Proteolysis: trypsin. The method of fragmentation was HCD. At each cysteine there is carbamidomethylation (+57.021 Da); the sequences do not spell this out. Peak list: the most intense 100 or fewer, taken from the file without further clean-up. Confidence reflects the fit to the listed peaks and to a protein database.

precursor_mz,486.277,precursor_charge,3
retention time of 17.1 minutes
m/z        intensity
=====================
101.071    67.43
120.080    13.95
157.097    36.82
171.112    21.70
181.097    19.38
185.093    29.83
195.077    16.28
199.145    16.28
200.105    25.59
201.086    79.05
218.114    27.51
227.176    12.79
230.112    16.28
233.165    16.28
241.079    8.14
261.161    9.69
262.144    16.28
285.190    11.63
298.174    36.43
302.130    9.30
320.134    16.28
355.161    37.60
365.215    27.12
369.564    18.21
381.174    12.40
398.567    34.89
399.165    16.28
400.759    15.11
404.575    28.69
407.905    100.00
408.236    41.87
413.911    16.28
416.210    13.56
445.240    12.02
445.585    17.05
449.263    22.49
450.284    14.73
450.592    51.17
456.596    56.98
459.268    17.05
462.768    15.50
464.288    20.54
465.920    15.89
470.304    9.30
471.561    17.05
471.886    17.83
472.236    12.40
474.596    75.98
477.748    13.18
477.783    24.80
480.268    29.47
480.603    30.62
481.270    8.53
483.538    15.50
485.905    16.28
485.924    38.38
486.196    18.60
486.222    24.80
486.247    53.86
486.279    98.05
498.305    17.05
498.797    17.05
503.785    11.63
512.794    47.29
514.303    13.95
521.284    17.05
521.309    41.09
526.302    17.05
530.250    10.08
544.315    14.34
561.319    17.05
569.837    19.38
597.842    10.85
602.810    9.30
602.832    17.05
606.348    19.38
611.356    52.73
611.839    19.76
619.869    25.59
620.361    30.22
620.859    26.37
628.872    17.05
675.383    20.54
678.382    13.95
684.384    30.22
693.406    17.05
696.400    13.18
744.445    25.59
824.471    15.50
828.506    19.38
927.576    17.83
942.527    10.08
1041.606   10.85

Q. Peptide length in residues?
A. Length: 14 residues.

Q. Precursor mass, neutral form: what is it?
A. Neutral mass = 3 × (m/z − 1.00728) = 1455.809 Da.

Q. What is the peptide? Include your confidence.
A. SPLFVGKVVNPTQA
Reliability: 0.99
Lower-ranked matches: none

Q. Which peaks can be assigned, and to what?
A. 101.071 = immonium Q | 120.080 = immonium F | 157.097 = a2 | 185.093 = b2 | 200.105 = y2-H2O | 201.086 = y2-NH3 | 218.114 = y2 | 285.190 = int(VGK) | 298.174 = b3 | 302.130 = y3-NH3 | 365.215 = b7^2 | 416.210 = y4 | 445.240 = b4 | 464.288 = b9^2 | 480.268 = precursor-H2O^3 | 480.603 = precursor-NH3^3 | 486.279 = precursor^3 | 512.794 = b10-NH3^2 | 514.303 = int(PLFVG) | 521.309 = b10^2 | 526.302 = b5-H2O | 530.250 = y5 | 544.315 = b5 | 561.319 = b11-NH3^2 | 569.837 = b11^2 | 611.356 = b12-H2O^2 | 611.839 = b12-NH3^2 | 620.361 = b12^2 | 620.859 = b12^2 iso1 | 675.383 = b13-H2O^2 | 684.384 = b13^2 | 828.506 = b8 | 927.576 = b9 | 1041.606 = b10